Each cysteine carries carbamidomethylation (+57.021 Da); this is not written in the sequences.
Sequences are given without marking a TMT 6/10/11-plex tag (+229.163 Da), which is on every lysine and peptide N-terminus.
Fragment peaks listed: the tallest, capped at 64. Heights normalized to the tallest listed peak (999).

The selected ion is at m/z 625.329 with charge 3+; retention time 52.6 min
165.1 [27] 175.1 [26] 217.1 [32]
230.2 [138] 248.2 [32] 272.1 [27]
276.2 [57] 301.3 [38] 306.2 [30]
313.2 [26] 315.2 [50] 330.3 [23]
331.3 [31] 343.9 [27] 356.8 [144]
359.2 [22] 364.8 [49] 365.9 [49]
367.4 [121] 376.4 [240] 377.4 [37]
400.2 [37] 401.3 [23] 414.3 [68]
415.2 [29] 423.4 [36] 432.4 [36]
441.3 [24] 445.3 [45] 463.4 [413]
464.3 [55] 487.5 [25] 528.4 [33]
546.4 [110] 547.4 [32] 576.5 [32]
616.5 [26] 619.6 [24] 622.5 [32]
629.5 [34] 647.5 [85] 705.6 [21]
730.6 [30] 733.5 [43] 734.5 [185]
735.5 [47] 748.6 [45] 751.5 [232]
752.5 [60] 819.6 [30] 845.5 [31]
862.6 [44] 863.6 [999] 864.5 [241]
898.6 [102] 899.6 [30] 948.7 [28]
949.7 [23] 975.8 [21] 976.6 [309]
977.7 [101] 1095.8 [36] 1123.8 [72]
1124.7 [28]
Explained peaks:
376.4 y1
463.4 y2
751.5 y4
898.6 y5
331.3 b1
445.3 b3
546.4 b4
647.5 b5
748.6 b6
863.6 b7
432.4 b7^2
976.6 b8
1123.8 b9
733.5 y4-H2O
734.5 y4-NH3
528.4 b4-H2O
629.5 b5-H2O
730.6 b6-H2O
845.5 b7-H2O
377.4 y1 M+1
464.3 y2 M+1
547.4 b4 M+1
735.5 y4-NH3 M+1
752.5 y4 M+1
864.5 b7 M+1
899.6 y5 M+1
977.7 b8 M+1
1124.7 b9 M+1
Top candidate: TGGTTTDLFQCSK
Certainty: firm
Calculated mass: 1872.9657 Da | Protein's organism: Homo sapiens | Measured neutral mass: 1872.965 Da

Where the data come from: organism=Homo sapiens. Digestion protease: trypsin. The spectra come from Orbitrap Fusion, and fragmentation was by HCD. Fragment tolerance: 0.5 m/z.